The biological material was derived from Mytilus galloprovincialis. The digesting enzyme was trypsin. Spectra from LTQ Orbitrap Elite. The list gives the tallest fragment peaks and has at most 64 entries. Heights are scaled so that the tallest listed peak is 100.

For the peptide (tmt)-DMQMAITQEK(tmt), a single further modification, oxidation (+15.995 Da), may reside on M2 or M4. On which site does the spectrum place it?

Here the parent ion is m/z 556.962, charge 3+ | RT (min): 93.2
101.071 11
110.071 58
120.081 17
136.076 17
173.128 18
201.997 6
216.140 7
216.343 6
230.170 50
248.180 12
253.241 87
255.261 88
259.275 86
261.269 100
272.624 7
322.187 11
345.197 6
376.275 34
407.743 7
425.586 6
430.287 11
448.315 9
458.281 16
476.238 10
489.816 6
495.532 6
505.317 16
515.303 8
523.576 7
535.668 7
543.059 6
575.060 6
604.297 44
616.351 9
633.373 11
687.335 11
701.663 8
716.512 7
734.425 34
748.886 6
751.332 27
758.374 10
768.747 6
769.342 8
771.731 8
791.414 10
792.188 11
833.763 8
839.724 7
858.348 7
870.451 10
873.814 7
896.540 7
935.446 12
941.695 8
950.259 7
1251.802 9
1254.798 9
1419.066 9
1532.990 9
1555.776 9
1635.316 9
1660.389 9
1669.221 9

The site that agrees with b2 at 476.238 and b3 at 604.297 is M4 and not M2. M4 carries the modification: (tmt)-DMQM(ox)AITQEK(tmt).

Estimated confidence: 99%
Labelled peaks: 376.275: y1, 505.317: y2, 633.373: y3, 734.425: y4, 345.197: b1, 476.238: b2, 604.297: b3, 751.332: b4, 935.446: b6, 616.351: y3-NH3, 687.335: b4-CH4SO, 758.374: b5-CH4SO, 101.071: imm Q, 230.170: tag ion